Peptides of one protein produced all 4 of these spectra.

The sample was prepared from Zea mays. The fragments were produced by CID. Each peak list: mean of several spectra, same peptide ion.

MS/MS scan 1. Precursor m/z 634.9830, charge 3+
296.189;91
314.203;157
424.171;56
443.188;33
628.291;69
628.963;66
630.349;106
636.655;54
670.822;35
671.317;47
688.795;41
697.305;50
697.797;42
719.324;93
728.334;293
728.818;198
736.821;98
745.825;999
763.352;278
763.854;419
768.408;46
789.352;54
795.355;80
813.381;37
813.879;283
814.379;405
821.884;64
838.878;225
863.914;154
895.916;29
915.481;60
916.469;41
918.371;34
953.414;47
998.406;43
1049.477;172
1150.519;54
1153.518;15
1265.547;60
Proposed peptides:
1. LLSVPQDTPYSEFNHR	firm
Explained peaks:
  296.189 b3-18
  314.203 b3
  628.963 prec-18(3+)
  688.795 y11-17(2+)
  697.305 y11(2+)
  697.797 y11(2+) 13C
  736.821 y12-18(2+)
  745.825 y12(2+)
  789.352 y6
  795.355 y13(2+)
  838.878 y14(2+)
  1049.477 y8
  1150.519 y9
  1265.547 y10

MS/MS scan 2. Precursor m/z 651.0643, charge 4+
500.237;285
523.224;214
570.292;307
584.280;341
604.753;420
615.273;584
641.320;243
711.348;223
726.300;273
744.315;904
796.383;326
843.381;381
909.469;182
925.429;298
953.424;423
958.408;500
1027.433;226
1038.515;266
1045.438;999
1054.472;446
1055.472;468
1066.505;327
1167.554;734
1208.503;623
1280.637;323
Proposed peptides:
1. LTAFHPEIEELIYSDVEN[Deamidated]SEHK	firm
Explained peaks:
  500.237 y4
  523.224 y9(2+)
  570.292 b5
  584.280 b10(2+)
  604.753 y10(2+)
  615.273 y5
  711.348 int(PEIEEL)
  726.300 y6-18
  744.315 y6
  796.383 b7
  843.381 y7
  909.469 b8
  958.408 y8
  1027.433 y9-18
  1038.515 b9
  1045.438 y9
  1167.554 b10
  1208.503 y10
  1280.637 b11

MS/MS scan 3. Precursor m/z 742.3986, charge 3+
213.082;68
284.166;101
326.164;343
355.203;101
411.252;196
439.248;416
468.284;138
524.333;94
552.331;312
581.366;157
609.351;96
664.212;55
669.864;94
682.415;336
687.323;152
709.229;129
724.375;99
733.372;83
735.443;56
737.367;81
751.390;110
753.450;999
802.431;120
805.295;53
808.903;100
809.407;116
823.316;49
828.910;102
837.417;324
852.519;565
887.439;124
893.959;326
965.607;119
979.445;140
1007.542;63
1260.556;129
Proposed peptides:
1. PDLIIGN[Deamidated]YSDGNLVATLLAHK	firm
Explained peaks:
  213.082 b2
  284.166 y2
  326.164 b3
  355.203 y3
  411.252 a4
  439.248 b4
  468.284 y4
  524.333 a5
  552.331 b5
  581.366 y5
  609.351 b6
  669.864 y13(2+)
  682.415 y6
  724.375 b7
  735.443 y7-18
  751.390 y14(2+)
  753.450 y7
  808.903 y15(2+)
  809.407 y15(2+) 13C
  828.910 y16-17(2+)
  837.417 y16(2+)
  852.519 y8
  887.439 b8
  893.959 y17(2+)
  965.607 y9
  1260.556 b12

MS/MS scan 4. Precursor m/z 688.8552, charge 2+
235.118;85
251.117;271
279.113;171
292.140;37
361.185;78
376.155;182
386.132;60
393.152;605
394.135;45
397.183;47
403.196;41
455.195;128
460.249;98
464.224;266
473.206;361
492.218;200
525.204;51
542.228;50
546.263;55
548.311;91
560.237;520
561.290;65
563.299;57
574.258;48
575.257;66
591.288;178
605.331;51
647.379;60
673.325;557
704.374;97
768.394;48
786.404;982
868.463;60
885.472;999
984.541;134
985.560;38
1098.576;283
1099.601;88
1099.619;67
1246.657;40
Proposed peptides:
1. MFNVVILSPHGY	firm
Explained peaks:
  235.118 int(PH)
  251.117 a2
  279.113 b2
  292.140 int(PHG)
  361.185 int(FNV)
  376.155 y3
  393.152 b3
  455.195 y4-18
  460.249 int(FNVV)
  464.224 a4
  473.206 y4
  492.218 b4
  542.228 y5-18
  560.237 y5
  561.290 b10-17(2+)
  563.299 a5
  574.258 b5-17
  591.288 b5
  673.325 y6
  704.374 b6
  768.394 y7-18
  786.404 y7
  885.472 y8
  984.541 y9
  985.560 y9 13C
  1098.576 y10

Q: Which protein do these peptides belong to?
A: Sucrose synthase 1 (SH-1, P04712).

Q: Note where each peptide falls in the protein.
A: LLSVPQDTPYSEFNHR (212-227), MFNVVILSPHGY (273-284), PDLIIGNYSDGNLVATLLAHK (403-423), LTAFHPEIEELIYSDVENSEHK (538-559).

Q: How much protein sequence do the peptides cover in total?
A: Out of 802 residues, 71; that is 9%.